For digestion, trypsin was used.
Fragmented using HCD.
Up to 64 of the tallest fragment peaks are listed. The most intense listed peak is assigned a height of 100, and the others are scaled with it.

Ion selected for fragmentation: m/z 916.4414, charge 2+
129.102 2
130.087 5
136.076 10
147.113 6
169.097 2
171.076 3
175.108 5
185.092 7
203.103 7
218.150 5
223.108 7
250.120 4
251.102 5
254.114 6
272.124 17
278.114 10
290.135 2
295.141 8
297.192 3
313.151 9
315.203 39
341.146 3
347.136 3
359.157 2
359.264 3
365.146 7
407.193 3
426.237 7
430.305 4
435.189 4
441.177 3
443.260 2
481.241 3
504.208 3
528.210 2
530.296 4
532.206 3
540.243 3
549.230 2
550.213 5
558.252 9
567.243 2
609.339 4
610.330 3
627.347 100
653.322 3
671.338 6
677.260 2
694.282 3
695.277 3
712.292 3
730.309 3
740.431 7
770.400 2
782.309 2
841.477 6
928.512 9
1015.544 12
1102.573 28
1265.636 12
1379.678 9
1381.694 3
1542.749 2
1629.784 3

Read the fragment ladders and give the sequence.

The 2+ precursor at m/z 916.4414 corresponds to a neutral mass of 1830.868 Da.

For the y series, read from the C-terminus and start from water plus a proton (19.018):
y1 147.113: +128.095 = K
y2 218.150: +71.037 = A
y3 315.203: +97.053 = P
y4 443.260: +128.057 = Q
y5 530.296: +87.036 = S
y6 627.347: +97.051 = P
y7 740.431: +113.084 = L/I
y8 841.477: +101.046 = T
y9 928.512: +87.035 = S
y10 1015.544: +87.032 = S
y11 1102.573: +87.029 = S
y12 1265.636: +163.063 = Y
y13 1379.678: +114.042 = N
y14 1542.749: +163.071 = Y
y15 1629.784: +87.035 = S
Taking the last y ion from MH+ leaves 202.09 = perhaps A + M, or T + T (order unknown)

Reading the b ions from the N-terminus, with a proton (1.007) as the start:
b2 203.103: +202.096 = perhaps A + M, or T + T (order unknown)
b3 290.135: +87.032 = S
b5 567.243: +277.108 = perhaps N + Y (order unknown)
b6 730.309: +163.066 = Y

From these steps alone: [gap 202.096]SYNYSSSTLPSQPAK. Leu and Ile weigh the same, so both are written L.

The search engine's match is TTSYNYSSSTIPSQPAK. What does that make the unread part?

- TT: calculated 202.095, observed 202.096
Total: 1830.864 Da calculated, 1830.868 Da from the precursor.

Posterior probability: 99%
Interpreted peaks:
- 147.113: y1
- 218.150: y2
- 315.203: y3
- 443.260: y4
- 530.296: y5
- 627.347: y6
- 740.431: y7
- 841.477: y8
- 928.512: y9
- 1015.544: y10
- 1102.573: y11
- 1265.636: y12
- 1379.678: y13
- 1542.749: y14
- 1629.784: y15
- 203.103: b2
- 290.135: b3
- 567.243: b5
- 730.309: b6
- 129.102: y1-H2O
- 130.087: y1-NH3
- 297.192: y3-H2O
- 426.237: y4-NH3
- 609.339: y6-H2O
- 185.092: b2-H2O
- 272.124: b3-H2O
- 435.189: b4-H2O
- 549.230: b5-H2O
- 550.213: b5-NH3
- 712.292: b6-H2O
- 175.108: a2
- 169.097: PA internal
- 223.108: SY-CO internal
- 250.120: YN-CO internal
- 251.102: SY internal
- 278.114: YN internal
- 295.141: PSQ-H2O internal
- 313.151: PSQ internal
- 347.136: SYN-H2O internal
- 365.146: SYN internal
- 441.177: YNY internal
- 481.241: PSQPA internal
- 528.210: SYNY internal
- 136.076: immonium Y